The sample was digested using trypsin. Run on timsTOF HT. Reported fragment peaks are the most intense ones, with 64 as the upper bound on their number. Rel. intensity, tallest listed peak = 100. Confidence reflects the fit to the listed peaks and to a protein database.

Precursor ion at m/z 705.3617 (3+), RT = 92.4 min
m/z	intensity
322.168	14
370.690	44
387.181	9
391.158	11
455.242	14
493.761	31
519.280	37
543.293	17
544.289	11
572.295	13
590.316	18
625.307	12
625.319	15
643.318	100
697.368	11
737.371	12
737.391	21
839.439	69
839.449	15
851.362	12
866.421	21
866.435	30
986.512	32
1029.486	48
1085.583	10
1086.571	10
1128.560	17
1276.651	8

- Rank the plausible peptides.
  * HSLSFAPVFVYEFAGDSIK | high, 99%

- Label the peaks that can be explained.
  322.168  b6^2+
370.690  b7^2+
493.761  b9^2+
519.280  y5
543.293  b10^2+
572.295  y6-18
590.316  y6
625.307  b6-18
643.318  b6
737.391  y7
839.439  b8
866.421  y8
986.512  b9
1029.486  y9
1085.583  b10
1128.560  y10

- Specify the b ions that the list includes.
  b6, b7, b8, b9 and b10.

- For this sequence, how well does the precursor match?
  The computed m/z is 705.3580; the error is therefore +5.3 ppm.